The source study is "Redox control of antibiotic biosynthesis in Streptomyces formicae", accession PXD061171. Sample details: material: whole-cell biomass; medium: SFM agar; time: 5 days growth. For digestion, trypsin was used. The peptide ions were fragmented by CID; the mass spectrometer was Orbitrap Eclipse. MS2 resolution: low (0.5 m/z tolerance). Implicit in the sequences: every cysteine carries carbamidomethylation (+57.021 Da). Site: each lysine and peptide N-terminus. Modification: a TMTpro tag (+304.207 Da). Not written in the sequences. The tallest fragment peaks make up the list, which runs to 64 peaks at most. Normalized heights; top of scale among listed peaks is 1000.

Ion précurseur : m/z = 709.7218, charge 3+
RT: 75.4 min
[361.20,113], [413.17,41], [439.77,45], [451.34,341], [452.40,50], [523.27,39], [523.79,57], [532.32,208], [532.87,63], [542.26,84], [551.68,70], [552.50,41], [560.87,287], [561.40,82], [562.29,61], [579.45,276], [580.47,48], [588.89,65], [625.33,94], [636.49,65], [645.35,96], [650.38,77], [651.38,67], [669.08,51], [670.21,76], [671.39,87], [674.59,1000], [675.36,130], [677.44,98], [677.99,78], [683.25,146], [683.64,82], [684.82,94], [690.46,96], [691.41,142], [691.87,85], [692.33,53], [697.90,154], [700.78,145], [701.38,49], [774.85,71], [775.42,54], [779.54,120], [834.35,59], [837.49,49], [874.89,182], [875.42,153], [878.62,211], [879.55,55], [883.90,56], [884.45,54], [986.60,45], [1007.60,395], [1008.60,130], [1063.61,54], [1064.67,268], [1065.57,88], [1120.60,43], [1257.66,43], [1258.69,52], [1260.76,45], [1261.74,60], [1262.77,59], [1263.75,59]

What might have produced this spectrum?
VFVEVEGPEEEQK (confidence 0.99)

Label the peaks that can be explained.
451.34 = y1; 452.40 = y1 iso1; 532.32 = y6^2; 560.87 = y7^2; 579.45 = y2; 580.47 = y2 iso1; 625.33 = y8^2; 650.38 = b3; 674.59 = y9^2; 690.46 = y3-18; 691.41 = y3-17; 701.38 = b10-18^2; 779.54 = b4; 837.49 = y4; 878.62 = b5; 879.55 = b5 iso1; 1007.60 = b6; 1008.60 = b6 iso1; 1063.61 = y6; 1064.67 = b7; 1065.57 = b7 iso1; 1120.60 = y7

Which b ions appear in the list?
b3, b4, b5, b6 and b7.

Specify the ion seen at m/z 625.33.
mz=625.33; ion=y8^2; description=the last 8 residues (EGPEEEQK), charge 2+

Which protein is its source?
Iron utilization protein (KY5_1423, A0A291Q3Y7), residues 168 to 180.